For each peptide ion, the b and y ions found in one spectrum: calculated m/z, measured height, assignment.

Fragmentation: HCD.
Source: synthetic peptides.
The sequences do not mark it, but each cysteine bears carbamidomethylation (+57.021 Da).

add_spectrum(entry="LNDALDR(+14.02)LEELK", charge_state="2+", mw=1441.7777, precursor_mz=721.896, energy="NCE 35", MZ=[147.113, 228.134, 260.197, 343.161, 414.198, 550.819, 665.354, 801.483, 1029.594, 1054.553, 1100.631, 1183.595, 1215.658, 1296.679, 1329.701], abundance=[97, 36, 77, 46, 10, 25, 30, 27, 28, 15, 24, 100, 41, 27, 9], label=["y1", "b2", "y2", "b3", "b4", "y9²⁺", "y11²⁺", "y6", "y8", "b9", "y9", "b10", "y10", "b11", "y11"])

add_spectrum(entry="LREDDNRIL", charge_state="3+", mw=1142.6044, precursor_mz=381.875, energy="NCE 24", MZ=[132.102, 245.186, 257.635, 270.192, 315.148, 399.235, 401.287, 450.220, 506.762, 514.262, 515.330, 515.767, 629.289, 630.357, 743.332], abundance=[22, 4, 6, 5, 6, 3, 16, 100, 41, 15, 23, 19, 14, 4, 1], label=["y1", "y2", "b4²⁺", "b2", "b5²⁺", "b3", "y3", "b7²⁺", "b8²⁺", "b4", "y4", "y8²⁺", "b5", "y5", "b6"])

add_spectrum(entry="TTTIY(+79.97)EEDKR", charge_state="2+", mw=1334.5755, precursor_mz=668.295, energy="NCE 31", MZ=[175.119, 203.103, 303.214, 304.150, 417.234, 418.241, 460.181, 516.724, 547.283, 567.247, 617.771, 660.264, 676.326, 789.307, 919.356, 1032.440, 1133.487, 1234.535], abundance=[11, 23, 79, 10, 2, 10, 15, 28, 11, 100, 24, 3, 26, 1, 100, 40, 56, 2], label=["y1", "b2", "y2", "b3", "b4", "y3", "y6²⁺", "y7²⁺", "y4", "y8²⁺", "y9²⁺", "b5", "y5", "b6", "y6", "y7", "y8", "y9"])

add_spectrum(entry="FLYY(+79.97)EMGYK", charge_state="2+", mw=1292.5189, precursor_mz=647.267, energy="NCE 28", MZ=[147.113, 261.160, 310.176, 367.198, 424.223, 498.238, 517.190, 573.732, 627.281, 870.310, 1033.374, 1146.458], abundance=[4, 18, 2, 7, 1, 7, 19, 12, 7, 25, 100, 11], label=["y1", "b2", "y2", "y3", "b3", "y4", "y7²⁺", "y8²⁺", "y5", "y6", "y7", "y8"])

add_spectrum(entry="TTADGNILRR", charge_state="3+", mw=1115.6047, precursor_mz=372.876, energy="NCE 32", MZ=[175.119, 203.103, 279.198, 331.220, 336.219, 364.730, 422.243, 444.304, 457.762, 508.286, 843.480], abundance=[59, 9, 3, 2, 4, 100, 35, 5, 76, 29, 2], label=["y1", "b2", "y4²⁺", "y2", "y5²⁺", "y6²⁺", "y7²⁺", "y3", "y8²⁺", "y9²⁺", "y7"])

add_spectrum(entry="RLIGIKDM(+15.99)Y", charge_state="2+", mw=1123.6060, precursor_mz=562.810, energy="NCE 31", MZ=[182.081, 270.192, 329.117, 383.277, 398.756, 444.144, 472.273, 553.382, 572.238, 681.477, 685.323, 742.344, 796.504], abundance=[14, 7, 19, 22, 67, 14, 44, 100, 26, 97, 7, 10, 63], label=["y1", "b2", "y2", "b3", "b7²⁺", "y3", "b8²⁺", "b5", "y4", "b6", "y5", "y6", "b7"])